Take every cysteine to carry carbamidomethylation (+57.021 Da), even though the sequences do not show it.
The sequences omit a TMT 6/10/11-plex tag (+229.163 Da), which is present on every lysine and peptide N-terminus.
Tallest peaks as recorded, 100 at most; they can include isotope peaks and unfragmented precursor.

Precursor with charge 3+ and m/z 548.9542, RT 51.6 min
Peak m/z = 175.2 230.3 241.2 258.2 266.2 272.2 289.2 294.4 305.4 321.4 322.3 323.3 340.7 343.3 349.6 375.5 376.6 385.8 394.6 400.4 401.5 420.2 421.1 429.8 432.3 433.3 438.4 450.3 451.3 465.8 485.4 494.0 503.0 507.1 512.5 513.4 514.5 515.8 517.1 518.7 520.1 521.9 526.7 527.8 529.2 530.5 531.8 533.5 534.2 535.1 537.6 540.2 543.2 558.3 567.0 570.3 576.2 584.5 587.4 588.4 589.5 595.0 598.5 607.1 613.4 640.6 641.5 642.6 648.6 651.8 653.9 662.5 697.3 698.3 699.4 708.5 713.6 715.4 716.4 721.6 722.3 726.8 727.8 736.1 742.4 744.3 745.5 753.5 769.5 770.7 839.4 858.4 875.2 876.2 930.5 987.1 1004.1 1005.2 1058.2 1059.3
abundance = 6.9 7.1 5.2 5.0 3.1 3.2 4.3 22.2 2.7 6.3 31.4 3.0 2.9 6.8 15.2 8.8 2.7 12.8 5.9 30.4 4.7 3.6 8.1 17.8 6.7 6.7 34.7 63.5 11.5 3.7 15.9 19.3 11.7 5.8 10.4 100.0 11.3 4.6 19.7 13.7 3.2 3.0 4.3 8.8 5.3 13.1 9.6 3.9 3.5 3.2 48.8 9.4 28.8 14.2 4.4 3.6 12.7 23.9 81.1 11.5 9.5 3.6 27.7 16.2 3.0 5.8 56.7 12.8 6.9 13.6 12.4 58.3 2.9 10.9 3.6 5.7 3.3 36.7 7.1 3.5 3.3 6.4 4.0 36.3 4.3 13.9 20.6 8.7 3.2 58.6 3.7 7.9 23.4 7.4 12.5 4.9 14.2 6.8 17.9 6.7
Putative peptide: LGIQECQHQFR - 50%; IGIQECQHQFR - 50%
The sequence fits with Ile and with Leu.
Observed mass: 1643.841 Da
Labelled peaks (best match): y1 (175.2), y4(2+) (294.4), y2 (322.3), b1 (343.3), b5(2+) (385.8), b2 (400.4), b2+i (401.5), y6(2+) (438.4), y3 (450.3), y3+i (451.3), a3 (485.4), y7(2+) (503.0), b3 (513.4), b3+i (514.5), prec-H2O(3+) (543.2), y8(2+) (567.0), y4 (587.4), y4+i (588.4), b8(2+) (598.5), b4 (641.5), b4+i (642.6), y10(2+) (651.8), b9(2+) (662.5), y5 (715.4), y5+i (716.4), b10(2+) (736.1), b5 (770.7), b6 (930.5)

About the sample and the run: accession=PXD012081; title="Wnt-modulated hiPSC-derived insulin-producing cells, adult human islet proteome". Organism of origin: Homo sapiens. The sample: run type: fraction series; material: hiPSC-derived pancreatic endocrine cells and adult pancreatic islets (mixed in TMT pool); extract: basic pH reversed-phase peptide fraction. Peptides were produced with trypsin as the protease. MS/MS on Orbitrap Fusion, fragmentation by CID. Fragment tolerance: 0.5 m/z.